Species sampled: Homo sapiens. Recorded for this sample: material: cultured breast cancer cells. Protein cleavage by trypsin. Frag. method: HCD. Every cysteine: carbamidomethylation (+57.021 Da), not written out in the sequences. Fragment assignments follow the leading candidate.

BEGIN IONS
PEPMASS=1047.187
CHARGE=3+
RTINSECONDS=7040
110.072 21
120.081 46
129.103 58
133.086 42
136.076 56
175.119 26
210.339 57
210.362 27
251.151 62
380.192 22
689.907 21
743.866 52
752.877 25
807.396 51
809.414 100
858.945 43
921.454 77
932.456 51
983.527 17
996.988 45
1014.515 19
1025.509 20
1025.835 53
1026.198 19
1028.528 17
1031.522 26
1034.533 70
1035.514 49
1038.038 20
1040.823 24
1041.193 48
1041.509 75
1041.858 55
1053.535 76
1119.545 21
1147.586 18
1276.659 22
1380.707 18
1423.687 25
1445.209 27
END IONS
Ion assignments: 110.072 -> imm H | 120.081 -> imm F | 175.119 -> y1 | 251.151 -> b2 | 380.192 -> b3 | 743.866 -> b12-18^2 | 752.877 -> b12^2 | 807.396 -> y7 | 809.414 -> b13^2 | 858.945 -> b14^2 | 921.454 -> y8 | 932.456 -> b15^2 | 996.988 -> b16^2 | 1034.533 -> y9 | 1041.193 -> parent-18^3 | 1041.509 -> parent-17^3 | 1053.535 -> b17^2 | 1119.545 -> b9 | 1276.659 -> y11 | 1380.707 -> y23^2 | 1423.687 -> y12 | 1445.209 -> y24^2
Best candidate: LHEVFHDQLHTFLVM[Oxidation]ELLNGGELFER (prob. 90%)
Mods: oxidation on M15
Formula: C143H215N37O41S
Calculated mass: 3138.5597 Da
Matched intensity: 63%
Cleavages seen: 12 of 25
From protein: Ribosomal protein S6 kinase alpha-5 (RPS6KA5, O75582)
Position in protein: 484-509
Observed mass: 3138.539 Da